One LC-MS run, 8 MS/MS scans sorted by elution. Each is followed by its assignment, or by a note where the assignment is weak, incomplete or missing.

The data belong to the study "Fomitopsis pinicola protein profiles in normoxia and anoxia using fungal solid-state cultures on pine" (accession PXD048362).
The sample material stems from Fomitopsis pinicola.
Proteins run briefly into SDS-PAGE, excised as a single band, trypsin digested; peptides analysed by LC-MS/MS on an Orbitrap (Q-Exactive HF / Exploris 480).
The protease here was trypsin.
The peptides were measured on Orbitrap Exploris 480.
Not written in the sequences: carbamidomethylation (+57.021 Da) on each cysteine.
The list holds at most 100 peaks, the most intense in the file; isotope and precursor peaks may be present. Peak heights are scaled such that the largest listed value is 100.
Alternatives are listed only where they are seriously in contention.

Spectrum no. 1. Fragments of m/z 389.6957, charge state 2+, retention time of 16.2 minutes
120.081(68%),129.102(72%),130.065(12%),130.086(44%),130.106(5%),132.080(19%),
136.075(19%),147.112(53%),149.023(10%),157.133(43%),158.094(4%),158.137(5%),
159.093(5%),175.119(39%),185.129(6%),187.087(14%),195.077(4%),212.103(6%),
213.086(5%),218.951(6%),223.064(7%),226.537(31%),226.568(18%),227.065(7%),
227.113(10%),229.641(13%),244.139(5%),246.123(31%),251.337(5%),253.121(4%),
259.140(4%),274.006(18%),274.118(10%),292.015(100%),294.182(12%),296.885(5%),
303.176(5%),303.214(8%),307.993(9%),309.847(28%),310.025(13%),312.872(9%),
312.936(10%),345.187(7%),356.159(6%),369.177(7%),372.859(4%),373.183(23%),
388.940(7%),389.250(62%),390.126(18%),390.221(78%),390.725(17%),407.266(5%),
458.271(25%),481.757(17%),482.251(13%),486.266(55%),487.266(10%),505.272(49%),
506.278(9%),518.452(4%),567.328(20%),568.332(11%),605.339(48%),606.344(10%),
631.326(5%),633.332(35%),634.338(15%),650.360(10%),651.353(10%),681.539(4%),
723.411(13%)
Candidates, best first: unassigned

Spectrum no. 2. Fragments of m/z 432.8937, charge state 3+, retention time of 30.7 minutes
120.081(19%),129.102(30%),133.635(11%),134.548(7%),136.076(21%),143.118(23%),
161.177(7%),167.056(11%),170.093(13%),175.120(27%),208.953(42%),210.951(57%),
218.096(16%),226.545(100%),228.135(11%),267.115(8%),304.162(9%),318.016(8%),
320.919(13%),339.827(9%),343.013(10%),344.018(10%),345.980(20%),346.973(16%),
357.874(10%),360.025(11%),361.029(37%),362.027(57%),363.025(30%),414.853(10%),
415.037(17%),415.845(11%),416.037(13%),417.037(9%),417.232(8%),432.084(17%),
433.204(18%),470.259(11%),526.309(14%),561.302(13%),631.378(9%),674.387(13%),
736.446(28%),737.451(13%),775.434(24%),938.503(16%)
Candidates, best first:
1. LNMYTIKEER 95%
Cleavages seen: 7 of 9
Labelled peaks: {"136.076": "imm. Y", "175.120": "y1", "228.135": "b2", "304.162": "y2", "561.302": "y4", "674.387": "y5", "775.434": "y6", "938.503": "y7"}

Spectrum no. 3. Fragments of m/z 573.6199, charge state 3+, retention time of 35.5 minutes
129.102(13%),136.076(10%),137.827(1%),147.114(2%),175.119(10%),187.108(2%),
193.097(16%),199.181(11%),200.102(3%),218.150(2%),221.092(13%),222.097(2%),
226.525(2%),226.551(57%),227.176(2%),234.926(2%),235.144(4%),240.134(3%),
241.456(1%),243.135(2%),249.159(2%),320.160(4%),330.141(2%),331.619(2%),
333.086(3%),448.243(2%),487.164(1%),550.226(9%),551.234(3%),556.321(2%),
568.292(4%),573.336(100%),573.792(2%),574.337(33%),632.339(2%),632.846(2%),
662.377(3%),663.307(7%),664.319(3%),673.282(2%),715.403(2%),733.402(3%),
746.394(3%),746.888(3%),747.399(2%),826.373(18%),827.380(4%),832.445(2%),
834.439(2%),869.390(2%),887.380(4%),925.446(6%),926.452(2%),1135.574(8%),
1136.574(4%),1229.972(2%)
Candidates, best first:
1. NEKGEDVDVATLTAEK 90%
Cleavages seen: 5 of 15
Labelled peaks: {"129.102": "y1-H2O", "147.114": "y1", "448.243": "y4", "662.377": "y6", "673.282": "b6", "715.403": "y7-H2O", "887.380": "b8"}

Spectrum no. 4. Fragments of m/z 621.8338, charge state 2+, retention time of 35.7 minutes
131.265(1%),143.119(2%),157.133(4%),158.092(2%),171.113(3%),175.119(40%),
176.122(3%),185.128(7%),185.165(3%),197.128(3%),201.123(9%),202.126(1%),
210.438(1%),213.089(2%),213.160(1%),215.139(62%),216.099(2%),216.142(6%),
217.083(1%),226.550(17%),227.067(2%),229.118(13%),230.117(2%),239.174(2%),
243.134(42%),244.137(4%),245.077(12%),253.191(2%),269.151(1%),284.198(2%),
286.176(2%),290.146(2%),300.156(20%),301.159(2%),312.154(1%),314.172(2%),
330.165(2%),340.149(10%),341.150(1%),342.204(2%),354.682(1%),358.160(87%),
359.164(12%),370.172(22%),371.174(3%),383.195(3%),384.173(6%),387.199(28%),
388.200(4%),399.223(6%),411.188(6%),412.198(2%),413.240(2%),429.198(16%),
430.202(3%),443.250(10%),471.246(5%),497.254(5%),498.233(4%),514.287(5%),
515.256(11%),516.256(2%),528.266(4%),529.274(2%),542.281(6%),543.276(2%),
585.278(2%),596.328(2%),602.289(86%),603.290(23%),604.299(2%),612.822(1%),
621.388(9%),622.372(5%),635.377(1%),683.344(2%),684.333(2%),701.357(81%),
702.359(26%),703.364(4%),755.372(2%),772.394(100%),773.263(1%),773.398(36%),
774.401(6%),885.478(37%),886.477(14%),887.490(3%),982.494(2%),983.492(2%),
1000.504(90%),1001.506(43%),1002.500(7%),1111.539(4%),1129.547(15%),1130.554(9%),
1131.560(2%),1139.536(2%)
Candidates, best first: not identified
Several fragments fit a peptide of similar m/z: LEDLAVSQPDR (2+), giving y1 175.119, b2 243.134, y2 290.146, b3 358.160, y3 387.199, b4 471.246, y4 515.256, b5 542.281, y5 602.289, y6 701.357, y7 772.394, y8 885.478, y9 1000.504, y10 1129.547

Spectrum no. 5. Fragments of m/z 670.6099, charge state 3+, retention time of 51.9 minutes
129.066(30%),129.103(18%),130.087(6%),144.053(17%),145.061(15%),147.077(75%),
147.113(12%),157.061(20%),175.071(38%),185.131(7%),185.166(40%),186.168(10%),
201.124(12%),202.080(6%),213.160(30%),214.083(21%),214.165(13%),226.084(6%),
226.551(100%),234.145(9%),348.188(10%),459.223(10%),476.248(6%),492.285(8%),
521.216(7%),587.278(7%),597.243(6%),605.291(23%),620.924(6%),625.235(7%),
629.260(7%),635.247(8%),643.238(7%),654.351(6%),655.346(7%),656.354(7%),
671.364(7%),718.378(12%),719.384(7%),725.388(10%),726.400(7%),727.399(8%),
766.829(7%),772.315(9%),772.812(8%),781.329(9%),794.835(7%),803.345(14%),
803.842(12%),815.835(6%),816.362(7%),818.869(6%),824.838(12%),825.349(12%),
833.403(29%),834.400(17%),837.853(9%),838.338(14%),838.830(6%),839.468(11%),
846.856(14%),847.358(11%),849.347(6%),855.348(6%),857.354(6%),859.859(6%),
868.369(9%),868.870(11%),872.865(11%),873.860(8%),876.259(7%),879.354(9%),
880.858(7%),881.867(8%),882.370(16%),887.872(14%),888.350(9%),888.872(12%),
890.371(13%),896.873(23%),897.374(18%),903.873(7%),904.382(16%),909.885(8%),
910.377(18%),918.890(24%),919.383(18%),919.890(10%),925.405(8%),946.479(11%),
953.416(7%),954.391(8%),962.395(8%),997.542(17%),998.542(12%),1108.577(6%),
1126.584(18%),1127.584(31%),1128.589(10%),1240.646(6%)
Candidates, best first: unassigned

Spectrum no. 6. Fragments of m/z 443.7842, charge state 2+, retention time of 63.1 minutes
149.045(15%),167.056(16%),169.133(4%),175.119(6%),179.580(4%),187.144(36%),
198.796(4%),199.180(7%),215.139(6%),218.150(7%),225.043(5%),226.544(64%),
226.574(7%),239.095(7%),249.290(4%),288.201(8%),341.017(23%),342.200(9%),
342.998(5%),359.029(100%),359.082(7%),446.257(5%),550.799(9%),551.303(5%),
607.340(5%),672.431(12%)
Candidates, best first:
1. TLLLDIAK 40%
2. none of these 60%
Labelled peaks: {"187.144": "a2", "215.139": "b2", "218.150": "y2", "446.257": "y4", "672.431": "y6"}

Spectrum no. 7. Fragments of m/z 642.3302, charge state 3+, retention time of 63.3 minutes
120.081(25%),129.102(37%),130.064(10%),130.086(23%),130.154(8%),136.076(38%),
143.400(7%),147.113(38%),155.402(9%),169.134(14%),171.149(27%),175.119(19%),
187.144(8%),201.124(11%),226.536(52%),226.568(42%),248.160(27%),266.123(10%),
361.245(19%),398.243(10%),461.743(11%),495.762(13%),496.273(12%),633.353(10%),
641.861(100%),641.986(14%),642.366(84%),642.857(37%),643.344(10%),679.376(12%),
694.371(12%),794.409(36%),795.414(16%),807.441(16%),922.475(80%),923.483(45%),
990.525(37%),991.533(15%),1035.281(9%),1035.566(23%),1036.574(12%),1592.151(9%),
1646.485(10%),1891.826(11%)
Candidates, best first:
1. QHVLVNDEPVDDYLLR 90%
Cleavages seen: 5 of 15
Labelled peaks: {"136.076": "imm. Y", "175.119": "y1", "266.123": "b2", "495.762": "y8 2+", "679.376": "y5", "794.409": "y6", "795.414": "y6 isotope", "990.525": "y8", "991.533": "y8 isotope"}

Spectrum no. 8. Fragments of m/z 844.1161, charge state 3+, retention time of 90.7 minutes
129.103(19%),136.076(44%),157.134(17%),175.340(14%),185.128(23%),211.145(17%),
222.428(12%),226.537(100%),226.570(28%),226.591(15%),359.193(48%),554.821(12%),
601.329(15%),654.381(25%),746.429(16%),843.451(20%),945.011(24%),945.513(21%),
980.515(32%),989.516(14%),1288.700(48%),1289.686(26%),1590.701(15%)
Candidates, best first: no confident match